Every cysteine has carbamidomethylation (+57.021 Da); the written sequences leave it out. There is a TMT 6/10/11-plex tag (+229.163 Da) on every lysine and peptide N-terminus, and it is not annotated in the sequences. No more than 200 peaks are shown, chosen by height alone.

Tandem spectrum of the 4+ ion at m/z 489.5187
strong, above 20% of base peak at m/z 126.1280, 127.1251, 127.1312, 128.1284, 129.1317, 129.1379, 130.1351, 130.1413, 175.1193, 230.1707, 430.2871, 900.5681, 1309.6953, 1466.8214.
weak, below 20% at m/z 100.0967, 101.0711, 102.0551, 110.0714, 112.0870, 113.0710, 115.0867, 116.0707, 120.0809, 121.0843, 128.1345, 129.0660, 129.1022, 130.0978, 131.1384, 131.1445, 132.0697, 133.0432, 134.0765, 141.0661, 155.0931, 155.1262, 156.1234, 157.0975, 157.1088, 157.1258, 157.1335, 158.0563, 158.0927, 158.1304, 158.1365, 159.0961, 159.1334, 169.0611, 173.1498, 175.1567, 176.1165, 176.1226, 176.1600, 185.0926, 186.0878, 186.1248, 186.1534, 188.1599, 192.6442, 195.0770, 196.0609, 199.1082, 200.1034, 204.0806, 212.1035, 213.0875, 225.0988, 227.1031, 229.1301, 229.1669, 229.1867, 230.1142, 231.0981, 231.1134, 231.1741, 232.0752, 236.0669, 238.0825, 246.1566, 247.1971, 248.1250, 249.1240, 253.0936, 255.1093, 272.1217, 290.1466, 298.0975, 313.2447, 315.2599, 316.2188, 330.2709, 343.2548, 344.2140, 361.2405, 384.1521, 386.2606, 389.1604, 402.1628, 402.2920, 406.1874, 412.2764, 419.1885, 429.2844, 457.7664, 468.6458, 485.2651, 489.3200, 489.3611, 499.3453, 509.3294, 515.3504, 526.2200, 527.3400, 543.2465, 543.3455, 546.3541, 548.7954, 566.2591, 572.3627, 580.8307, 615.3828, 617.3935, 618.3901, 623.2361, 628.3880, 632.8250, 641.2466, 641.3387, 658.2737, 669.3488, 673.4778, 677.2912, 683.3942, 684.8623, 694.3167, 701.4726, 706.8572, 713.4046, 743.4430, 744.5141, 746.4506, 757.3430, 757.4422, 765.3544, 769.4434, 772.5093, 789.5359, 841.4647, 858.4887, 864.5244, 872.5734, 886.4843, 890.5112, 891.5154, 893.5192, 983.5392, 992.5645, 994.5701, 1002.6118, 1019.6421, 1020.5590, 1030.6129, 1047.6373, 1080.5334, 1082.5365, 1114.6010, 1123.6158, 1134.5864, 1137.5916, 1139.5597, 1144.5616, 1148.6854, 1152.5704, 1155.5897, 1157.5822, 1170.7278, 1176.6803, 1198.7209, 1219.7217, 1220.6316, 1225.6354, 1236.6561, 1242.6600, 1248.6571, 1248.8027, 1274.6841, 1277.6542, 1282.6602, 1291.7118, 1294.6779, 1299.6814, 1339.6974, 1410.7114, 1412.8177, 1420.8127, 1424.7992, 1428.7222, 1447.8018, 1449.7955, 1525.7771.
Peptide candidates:
#1 LSPEGQKVDHCAR - high
Chemical formula: C77[13C]8H141N23[15N]2O25S | Calculated mass: 1954.0460 Da | Precursor error: -0.2 ppm | Intensity explained: 51% | Cleavages seen: 12 of 12 | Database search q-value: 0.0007 | Protein's organism: Homo sapiens | Neutral mass: 1954.046 Da
Peak identities: 175.1193 = y1; 246.1566 = y2; 406.1874 = y3; 543.2465 = y4; 658.2737 = y5; 757.3430 = y6; 1114.6010 = y7; 1242.6600 = y8; 1299.6814 = y9; 1428.7222 = y10; 1525.7771 = y11; 343.2548 = b1; 430.2871 = b2; 527.3400 = b3; 713.4046 = b5; 841.4647 = b6; 1198.7209 = b7; 1412.8177 = b9; 157.1088 = y1-H2O; 158.0927 = y1-NH3; 229.1301 = y2-NH3; 389.1604 = y3-NH3; 526.2200 = y4-NH3; 641.2466 = y5-NH3; 548.7954 = y7-H2O^2+; 1225.6354 = y8-NH3; 1282.6602 = y9-NH3; 641.3387 = y9-H2O^2+; 1410.7114 = y10-H2O; 412.2764 = b2-H2O; 509.3294 = b3-H2O; 315.2599 = a1; 402.2920 = a2; 499.3453 = a3; 1170.7278 = a7; 485.2651 = prec-NH3^4+; 543.3455 = GQK internal; 572.3627 = KVD internal; 769.4434 = PEGQK internal; 101.0711 = Q immonium; 102.0551 = E immonium; 110.0714 = H immonium; 112.0870 = R-NH3 immonium; 133.0432 = C(cam) immonium; 230.1707 = whole tag; 126.1280 = reporter; 127.1251 = reporter; 127.1312 = reporter; 128.1284 = reporter; 128.1345 = reporter; 129.1317 = reporter; 129.1379 = reporter; 130.1351 = reporter; 130.1413 = reporter; 131.1384 = reporter; 131.1445 = reporter; 159.0961 = y1-NH3 isotope; 176.1226 = y1 isotope; 231.1741 = whole tag isotope

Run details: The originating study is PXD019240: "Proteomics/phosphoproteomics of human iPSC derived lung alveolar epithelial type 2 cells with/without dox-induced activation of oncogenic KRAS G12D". The sample was sourced from Homo sapiens. Sample conditions: strain: iPSC line with NKX2-1 GFP and SFTPC tdTomato reporters; material: iPSC-derived alveolar epithelial type 2 cells; genotype: doxycycline-inducible KRAS G12D in AAVS1; extract: whole proteome; tmt mix: doxycycline vs vehicle. Protease for the digest: trypsin. The instrument was Q Exactive HF-X. Fragment peaks have been charge-reduced to 1+ wherever their charge could be determined.